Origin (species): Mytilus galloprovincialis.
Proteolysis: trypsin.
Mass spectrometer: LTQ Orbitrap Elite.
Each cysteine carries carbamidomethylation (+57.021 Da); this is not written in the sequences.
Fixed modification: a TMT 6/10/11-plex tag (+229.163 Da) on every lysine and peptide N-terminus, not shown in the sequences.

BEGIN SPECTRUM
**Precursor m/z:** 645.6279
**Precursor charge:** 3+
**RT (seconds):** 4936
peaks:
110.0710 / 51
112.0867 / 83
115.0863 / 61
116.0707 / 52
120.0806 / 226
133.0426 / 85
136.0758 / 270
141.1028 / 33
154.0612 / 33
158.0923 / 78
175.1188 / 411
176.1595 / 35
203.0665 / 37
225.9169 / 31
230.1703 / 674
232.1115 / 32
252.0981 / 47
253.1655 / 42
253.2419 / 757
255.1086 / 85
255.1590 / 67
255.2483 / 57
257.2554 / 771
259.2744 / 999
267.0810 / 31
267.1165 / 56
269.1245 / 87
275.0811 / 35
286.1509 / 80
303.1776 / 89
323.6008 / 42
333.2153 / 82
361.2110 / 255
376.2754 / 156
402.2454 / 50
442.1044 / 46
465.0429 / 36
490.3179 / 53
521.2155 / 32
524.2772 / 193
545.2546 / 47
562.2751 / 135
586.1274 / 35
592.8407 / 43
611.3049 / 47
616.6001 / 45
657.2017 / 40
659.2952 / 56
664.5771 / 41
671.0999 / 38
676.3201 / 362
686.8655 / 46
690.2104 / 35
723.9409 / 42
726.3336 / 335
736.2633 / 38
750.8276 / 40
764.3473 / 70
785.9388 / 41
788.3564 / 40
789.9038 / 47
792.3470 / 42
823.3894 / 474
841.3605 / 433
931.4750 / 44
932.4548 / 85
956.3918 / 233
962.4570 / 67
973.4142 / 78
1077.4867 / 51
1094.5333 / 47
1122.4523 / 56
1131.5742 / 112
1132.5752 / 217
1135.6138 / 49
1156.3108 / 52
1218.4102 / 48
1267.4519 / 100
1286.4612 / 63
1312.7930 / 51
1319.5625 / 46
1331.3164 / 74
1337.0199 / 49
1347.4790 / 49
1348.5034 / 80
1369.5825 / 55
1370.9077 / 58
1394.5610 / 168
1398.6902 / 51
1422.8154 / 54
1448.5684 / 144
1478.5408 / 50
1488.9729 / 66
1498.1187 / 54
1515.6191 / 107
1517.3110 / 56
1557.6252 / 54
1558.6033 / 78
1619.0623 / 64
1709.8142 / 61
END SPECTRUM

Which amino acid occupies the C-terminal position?
R, that is, arginine.

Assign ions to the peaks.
{"y1 +R": 175.1188, "y2 +Q": 303.1776, "y3 +V": 402.2454, "y4 +C": 562.2751, "y5 +N": 676.3201, "y6 +F": 823.3894, "b1 +M": 361.2110, "b2 +Y": 524.2772, "b3 +S": 611.3049, "b4 +D": 726.3336, "b5 +D": 841.3605, "b6 +D": 956.3918, "y1-NH3": 158.0923, "y2-NH3": 286.1509, "y4-NH3": 545.2546, "y5-NH3": 659.2952, "y7-NH3": 962.4570, "y8-NH3": 1077.4867, "y12-NH3": 1557.6252, "b10-H2O": 1515.6191, "a1": 333.2153, "int FNCV": 521.2155, "immonium R-NH3": 112.0867, "immonium F": 120.0806, "immonium C(cam)": 133.0426, "immonium Y": 136.0758, "whole tag": 230.1703}

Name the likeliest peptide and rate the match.
1. MYSDDDRFNCVQR - 0.99

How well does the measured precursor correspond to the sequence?
Calculation gives m/z 645.6277, hence an error of +0.3 ppm.

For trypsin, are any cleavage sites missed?
The count is 1, after R7.

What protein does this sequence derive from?
Glutathione S-transferase 3, mitochondrial (MGAL_10B059647, A0A8B6H2G0), residues 46 to 58; number of other genes with the same peptide: 1.